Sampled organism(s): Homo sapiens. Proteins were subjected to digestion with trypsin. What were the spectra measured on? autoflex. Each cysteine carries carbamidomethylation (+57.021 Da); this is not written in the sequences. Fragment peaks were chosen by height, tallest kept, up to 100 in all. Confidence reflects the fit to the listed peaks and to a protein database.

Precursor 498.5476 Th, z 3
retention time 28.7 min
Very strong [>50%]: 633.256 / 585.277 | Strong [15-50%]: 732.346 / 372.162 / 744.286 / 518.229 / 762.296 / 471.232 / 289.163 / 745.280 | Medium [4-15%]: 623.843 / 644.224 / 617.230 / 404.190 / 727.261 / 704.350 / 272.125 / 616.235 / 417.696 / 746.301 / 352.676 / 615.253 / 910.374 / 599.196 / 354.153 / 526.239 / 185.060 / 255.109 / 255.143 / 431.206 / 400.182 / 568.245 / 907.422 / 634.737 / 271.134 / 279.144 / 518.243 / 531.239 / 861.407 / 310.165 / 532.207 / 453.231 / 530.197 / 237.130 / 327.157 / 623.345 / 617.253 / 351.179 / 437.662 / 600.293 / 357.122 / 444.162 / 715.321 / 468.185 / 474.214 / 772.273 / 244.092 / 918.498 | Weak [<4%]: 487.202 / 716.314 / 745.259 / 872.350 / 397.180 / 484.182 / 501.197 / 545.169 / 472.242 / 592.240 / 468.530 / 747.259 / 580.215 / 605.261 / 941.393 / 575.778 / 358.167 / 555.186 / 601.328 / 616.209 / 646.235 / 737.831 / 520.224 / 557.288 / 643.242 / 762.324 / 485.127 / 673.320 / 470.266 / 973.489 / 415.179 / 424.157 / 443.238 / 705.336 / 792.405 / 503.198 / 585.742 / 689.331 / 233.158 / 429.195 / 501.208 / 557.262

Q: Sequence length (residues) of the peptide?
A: It has 12 residues.

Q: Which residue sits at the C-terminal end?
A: That is arginine (R).

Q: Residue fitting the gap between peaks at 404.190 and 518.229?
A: A gap of 114.039 fits asparagine (N), residue mass 114.043.

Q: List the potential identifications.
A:
1) SFHVNFEDNDNR [near certain, 99%]

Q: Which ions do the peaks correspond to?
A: 289.163 is y2, 351.179 is internal HVN, 354.153 is b3-H2O, 358.167 is b6-NH3 2+, 372.162 is b3, 404.190 is y3, 431.206 is b7 2+, 443.238 is a4, 453.231 is b4-H2O, 471.232 is b4, 501.208 is y4-NH3, 503.198 is y8-H2O 2+, 518.229 is y4, 568.245 is b5-NH3, 585.277 is b5, 615.253 is y5-H2O, 616.235 is y5-NH3, 633.256 is y5, 704.350 is a6, 715.321 is b6-NH3, 732.346 is b6, 744.286 is y6-H2O, 745.280 is y6-NH3, 762.296 is y6